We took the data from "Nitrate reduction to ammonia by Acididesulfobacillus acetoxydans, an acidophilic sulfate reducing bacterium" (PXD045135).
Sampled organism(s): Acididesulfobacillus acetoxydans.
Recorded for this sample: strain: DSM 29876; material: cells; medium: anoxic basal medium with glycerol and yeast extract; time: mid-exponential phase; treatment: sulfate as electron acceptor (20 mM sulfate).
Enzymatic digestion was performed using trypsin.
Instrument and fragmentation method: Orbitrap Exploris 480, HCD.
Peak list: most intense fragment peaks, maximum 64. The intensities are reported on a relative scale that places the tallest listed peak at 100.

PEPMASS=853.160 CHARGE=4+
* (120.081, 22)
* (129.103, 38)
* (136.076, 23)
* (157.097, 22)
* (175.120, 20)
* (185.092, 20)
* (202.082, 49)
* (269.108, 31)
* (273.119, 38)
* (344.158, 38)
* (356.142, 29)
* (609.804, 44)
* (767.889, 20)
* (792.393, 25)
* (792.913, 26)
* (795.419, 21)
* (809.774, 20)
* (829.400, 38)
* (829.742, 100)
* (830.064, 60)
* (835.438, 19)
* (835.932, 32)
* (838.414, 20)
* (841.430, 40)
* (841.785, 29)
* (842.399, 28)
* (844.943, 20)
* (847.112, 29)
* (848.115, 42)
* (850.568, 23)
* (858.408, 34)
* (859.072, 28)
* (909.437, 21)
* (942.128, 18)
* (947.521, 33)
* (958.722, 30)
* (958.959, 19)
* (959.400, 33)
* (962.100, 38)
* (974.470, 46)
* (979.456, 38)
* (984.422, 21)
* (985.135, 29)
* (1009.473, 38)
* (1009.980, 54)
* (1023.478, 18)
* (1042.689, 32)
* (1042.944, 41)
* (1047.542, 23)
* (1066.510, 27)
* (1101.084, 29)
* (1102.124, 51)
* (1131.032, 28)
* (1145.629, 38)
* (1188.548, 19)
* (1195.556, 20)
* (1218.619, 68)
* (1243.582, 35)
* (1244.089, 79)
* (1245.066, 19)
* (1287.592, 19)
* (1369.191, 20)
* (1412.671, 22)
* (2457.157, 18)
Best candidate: NSAALESYSPEELAEM(ox)SPQ(deam)DAERLGIKDGER
Match confidence: 0.55
Next best: none found
Neutral mass: 3408.611 Da
Fragment ions:
136.076	Imm-Y
175.120	y1+
202.082	b2+
273.119	b3+
344.158	b4+
792.913	y14++
829.742	y22+++
974.470	y17++
985.135	y26+++
1009.980	y18++
1066.510	y19++
1131.032	y20++
1195.556	y21++
1244.089	y22++
1287.592	y23++
1412.671	y25++